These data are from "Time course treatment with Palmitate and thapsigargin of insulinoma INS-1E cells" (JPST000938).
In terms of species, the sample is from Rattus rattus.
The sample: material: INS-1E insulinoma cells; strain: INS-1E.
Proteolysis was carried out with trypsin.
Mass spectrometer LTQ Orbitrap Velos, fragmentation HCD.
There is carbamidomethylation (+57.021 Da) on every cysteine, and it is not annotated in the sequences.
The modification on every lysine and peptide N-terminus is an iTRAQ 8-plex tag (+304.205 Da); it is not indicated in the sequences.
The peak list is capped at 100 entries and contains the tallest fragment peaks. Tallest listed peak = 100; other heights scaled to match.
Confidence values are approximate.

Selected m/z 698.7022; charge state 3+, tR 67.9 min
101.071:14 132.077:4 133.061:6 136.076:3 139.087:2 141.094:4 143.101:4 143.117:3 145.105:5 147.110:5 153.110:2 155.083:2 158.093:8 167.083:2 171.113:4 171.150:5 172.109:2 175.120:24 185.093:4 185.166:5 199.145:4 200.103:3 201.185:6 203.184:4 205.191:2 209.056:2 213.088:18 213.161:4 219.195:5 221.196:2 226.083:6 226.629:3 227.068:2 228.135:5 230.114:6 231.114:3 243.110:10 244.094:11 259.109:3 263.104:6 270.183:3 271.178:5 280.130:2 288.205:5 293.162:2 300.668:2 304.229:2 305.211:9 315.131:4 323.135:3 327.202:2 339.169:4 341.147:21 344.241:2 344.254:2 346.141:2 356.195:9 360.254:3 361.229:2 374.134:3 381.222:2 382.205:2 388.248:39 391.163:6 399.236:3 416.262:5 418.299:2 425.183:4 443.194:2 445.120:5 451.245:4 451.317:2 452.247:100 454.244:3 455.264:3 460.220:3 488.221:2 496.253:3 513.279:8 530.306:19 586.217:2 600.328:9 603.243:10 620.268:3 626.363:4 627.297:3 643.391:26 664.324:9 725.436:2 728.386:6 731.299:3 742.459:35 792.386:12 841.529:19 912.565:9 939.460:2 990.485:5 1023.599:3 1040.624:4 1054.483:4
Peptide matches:
* M(+15.99)PDQFDQAVVLNQLR, probability 99%
Mods: oxidation on M1 | Matched intensity: 72% | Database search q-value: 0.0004 | Observed mass: 2093.085 Da
Interpreted peaks: y1 (175.120) | y2 (288.205) | y3 (416.262) | y4 (530.306) | y5 (643.391) | y6 (742.459) | y7 (841.529) | y8 (912.565) | y9 (1040.624) | b1 (452.247) | b3 (664.324) | b4 (792.386) | b5 (939.460) | b6 (1054.483) | y1-17 (158.093) | y2-17 (271.178) | y3-17 (399.236) | y4-17 (513.279) | y5-17 (626.363) | y6-17 (725.436) | y9-17 (1023.599) | b3-64 (600.328) | b4-64 (728.386) | b6-64 (990.485) | int(AV-28) (143.117) | int(AV) (171.113) | int(VV-28) (171.150) | int(QA-28) (172.109) | int(PD-28) (185.093) | int(VL-28) (185.166) | int(VV) (199.145) | int(QA) (200.103) | int(PD) (213.088) | int(VL) (213.161) | int(LN) (228.135) | int(NQ) (243.110) | int(DQ) (244.094) | int(FD) (263.104) | int(AVV) (270.183) | int(DQA) (315.131) | int(VLN) (327.202) | int(PDQ) (341.147) | int(LNQ) (356.195) | int(DQF) (391.163) | int(VLNQ) (455.264) | int(PDQF) (488.221) | int(PDQFD) (603.243) | int(PDQFDQ) (731.299) | immonium Q (101.071) | tag ion (305.211)